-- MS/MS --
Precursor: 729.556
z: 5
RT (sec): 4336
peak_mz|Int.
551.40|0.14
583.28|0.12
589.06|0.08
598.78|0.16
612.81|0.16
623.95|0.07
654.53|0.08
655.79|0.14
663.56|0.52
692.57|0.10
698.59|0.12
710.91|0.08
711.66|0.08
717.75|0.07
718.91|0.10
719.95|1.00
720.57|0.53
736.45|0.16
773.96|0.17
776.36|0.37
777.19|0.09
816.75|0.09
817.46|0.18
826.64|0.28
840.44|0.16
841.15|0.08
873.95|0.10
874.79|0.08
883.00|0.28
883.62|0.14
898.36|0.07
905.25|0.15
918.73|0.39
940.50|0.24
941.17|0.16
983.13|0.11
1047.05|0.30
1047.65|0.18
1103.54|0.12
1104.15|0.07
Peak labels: y10^2 = 598.78; y11^2 +E = 663.56; y12^2 +I = 719.95; y15^2 +EQL = 905.25; y16^2 +A = 940.50; y18^2 +TL = 1047.65; b12^2 = 718.91; b14^2 +NT = 826.64; b15^2 +L = 883.00; b16^2 +A = 918.73; b16^3 = 612.81; b17^2 +E = 983.13; b18^2 +Q = 1047.05; b19^2 +L = 1103.54; b20^3 +I = 773.96; b23^3 +EDE = 898.36; y13^2 or b13^2 = 776.36; y14^2 or y22-H2O^3 = 840.44
Best hit: DLQNHEDRVTEVNTLAEQLIEDEHPEEATIR [90%]
PTMs: none
Chemical formula: C152H243N45O59
Calculated monoisotopic mass: 3642.7398 Da
Explained intensity: 63%
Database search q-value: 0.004
From protein: Spectrin alpha chain (CGI_10025721, K1R401)
Position in protein: 210-240
Protein's organism: Magallana gigas
Measured neutral mass: 3642.744 Da
Peptide ends: one end was not made by the enzyme
Stretches of unproven order: D1-V12, D22-E23, H24-R31

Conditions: Organism: Magallana gigas. Sample details: material: gill mitochondria. Protein cleavage by trypsin. Dissociation method: CID. Low-resolution MS/MS; allow 0.5 m/z on fragment masses.